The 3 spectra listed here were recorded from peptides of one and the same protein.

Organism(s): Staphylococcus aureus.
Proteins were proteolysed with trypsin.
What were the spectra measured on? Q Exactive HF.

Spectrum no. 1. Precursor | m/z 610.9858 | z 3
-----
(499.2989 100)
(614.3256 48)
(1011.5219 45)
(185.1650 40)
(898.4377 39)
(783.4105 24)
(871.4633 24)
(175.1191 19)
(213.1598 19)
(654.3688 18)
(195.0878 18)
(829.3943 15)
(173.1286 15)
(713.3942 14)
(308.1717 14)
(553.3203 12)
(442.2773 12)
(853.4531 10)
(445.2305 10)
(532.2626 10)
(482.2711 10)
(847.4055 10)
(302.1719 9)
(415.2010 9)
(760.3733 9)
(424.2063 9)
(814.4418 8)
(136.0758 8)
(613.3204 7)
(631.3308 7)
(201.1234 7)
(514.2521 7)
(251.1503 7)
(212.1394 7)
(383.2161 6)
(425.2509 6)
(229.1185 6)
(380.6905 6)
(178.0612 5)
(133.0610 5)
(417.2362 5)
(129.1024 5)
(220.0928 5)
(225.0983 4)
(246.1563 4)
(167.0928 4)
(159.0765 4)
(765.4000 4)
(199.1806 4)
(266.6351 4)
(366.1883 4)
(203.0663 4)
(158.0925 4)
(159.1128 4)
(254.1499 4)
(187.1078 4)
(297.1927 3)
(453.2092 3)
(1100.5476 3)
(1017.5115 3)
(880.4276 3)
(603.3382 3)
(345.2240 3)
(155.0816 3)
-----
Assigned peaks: 175.1191 y1 +R, 345.2240 y3 +GL, 442.2773 y4 +P, 499.2989 y5 +G, 614.3256 y6 +D, 713.3942 y7 +V, 814.4418 y8 +T, 871.4633 y9 +G, 195.0878 b2 +GH, 308.1717 b3 +L, 445.2305 b4 +H, 532.2626 b5 +S, 266.6351 b5(2+), 631.3308 b6 +V, 760.3733 b7 +E, 380.6905 b7(2+), 847.4055 b8 +S, 424.2063 b8(2+), 1017.5115 b10 +LG, 158.0925 y1-NH3, 425.2509 y4-NH3, 482.2711 y5-NH3, 853.4531 y9-H2O, 514.2521 b5-H2O, 613.3204 b6-H2O, 829.3943 b8-H2O, 415.2010 b8-H2O(2+), 1100.5476 b11-H2O, 167.0928 a2, 417.2362 a4, 603.3382 a6, 155.0816 int GP, 159.0765 int GT, 159.1128 int SV-CO, 173.1286 int SL-CO, 187.1078 int SV, 201.1234 int SL, 225.0983 int HS, 229.1185 int VE, 251.1503 int HL, 453.2092 int HSVE
Top hit: GHLHSVESLGTVDGPGLR
P(correct): 99%

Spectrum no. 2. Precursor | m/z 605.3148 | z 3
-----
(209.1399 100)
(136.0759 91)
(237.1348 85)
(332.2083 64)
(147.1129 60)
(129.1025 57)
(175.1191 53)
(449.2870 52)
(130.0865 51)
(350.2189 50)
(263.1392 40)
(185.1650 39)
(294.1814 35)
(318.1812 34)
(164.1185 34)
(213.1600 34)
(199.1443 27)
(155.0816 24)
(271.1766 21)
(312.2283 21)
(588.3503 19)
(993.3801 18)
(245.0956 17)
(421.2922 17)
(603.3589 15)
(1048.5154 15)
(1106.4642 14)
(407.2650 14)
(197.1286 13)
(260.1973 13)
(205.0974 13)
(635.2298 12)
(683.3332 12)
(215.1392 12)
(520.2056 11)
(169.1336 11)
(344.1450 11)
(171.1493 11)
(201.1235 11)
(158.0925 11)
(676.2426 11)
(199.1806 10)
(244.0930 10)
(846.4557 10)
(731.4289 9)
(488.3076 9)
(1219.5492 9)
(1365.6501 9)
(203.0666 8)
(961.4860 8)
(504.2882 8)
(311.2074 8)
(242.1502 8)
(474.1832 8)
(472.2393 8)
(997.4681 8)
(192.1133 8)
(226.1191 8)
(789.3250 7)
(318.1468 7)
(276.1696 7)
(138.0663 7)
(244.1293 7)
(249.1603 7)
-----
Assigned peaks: 147.1129 y1 +K, 260.1973 y2 +I, 488.3076 y4 +DL, 731.4289 y6 +KD, 846.4557 y7 +D, 961.4860 y8 +D, 1048.5154 y9 +S, 1365.6501 y12 +PGY, 683.3332 y12(2+), 237.1348 b2 +HV, 350.2189 b3 +L, 449.2870 b4 +V, 603.3589 b6 +PG, 129.1025 y1-H2O, 130.0865 y1-NH3, 472.2393 y8-H2O(2+), 332.2083 b3-H2O, 209.1399 a2, 421.2922 a4, 155.0816 int PG, 169.1336 int VP-CO, 185.1650 int VL-CO, 197.1286 int VP, 203.0666 int SD, 213.1600 int VL, 244.1293 int DK, 312.2283 int VLV, 318.1468 int PGY, 344.1450 int DDL, 474.1832 int DDKD, 520.2056 int PGYSD, 635.2298 int PGYSDD, 136.0759 immonium Y
Top hit: HVLVPGYSDDKDDLIK
P(correct): 99%

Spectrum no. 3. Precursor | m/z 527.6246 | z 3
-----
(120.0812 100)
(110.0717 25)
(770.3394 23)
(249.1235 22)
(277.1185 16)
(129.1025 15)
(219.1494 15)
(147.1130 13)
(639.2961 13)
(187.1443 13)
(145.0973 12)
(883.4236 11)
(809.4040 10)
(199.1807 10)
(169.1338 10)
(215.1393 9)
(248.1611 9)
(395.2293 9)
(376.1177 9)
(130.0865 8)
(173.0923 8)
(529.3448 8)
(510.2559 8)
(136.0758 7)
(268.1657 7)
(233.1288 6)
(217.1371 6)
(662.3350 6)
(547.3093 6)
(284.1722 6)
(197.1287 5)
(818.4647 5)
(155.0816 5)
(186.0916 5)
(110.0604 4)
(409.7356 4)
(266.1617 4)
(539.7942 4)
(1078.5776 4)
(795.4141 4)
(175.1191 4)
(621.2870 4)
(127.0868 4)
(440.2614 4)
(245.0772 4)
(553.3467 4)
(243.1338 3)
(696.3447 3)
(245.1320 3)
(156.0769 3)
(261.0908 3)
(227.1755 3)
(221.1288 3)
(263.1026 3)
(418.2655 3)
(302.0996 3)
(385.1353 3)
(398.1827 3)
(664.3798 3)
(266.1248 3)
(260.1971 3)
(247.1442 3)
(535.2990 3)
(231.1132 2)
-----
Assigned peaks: 147.1130 y1 +K, 284.1722 y2 +H, 440.2614 y4 +GV, 553.3467 y5 +L, 818.4647 y7 +HQ, 409.7356 y7(2+), 1078.5776 y9 +PY, 539.7942 y9(2+), 277.1185 b2 +FE, 129.1025 y1-H2O, 130.0865 y1-NH3, 266.1617 y2-H2O, 664.3798 y6-NH3, 249.1235 a2, 199.1807 int IL-CO, 215.1393 int EI-CO, 227.1755 int IL, 243.1338 int EI, 266.1248 int HQ, 398.1827 int PYH, 696.3447 int PYHQLG, 110.0717 immonium H, 120.0812 immonium F, 136.0758 immonium Y
Top hit: FEILPYHQLGVHK
P(correct): 99%
Probable second peptide in the scan: ATLMEDFTK/2 at m/z 528.26, with 173.0923 b2, 248.1611 y2, 395.2293 y3, 510.2559 y4, 639.2961 y5, 770.3394 y6, 883.4236 y7

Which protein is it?
Pyruvate formate-lyase-activating enzyme (pflA, Q99WZ6).

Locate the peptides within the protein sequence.
GHLHSVESLGTVDGPGLR (4-21), HVLVPGYSDDKDDLIK (172-187), FEILPYHQLGVHK (201-213).

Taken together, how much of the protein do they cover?
The protein has 251 residues and they cover 47 of them (19%).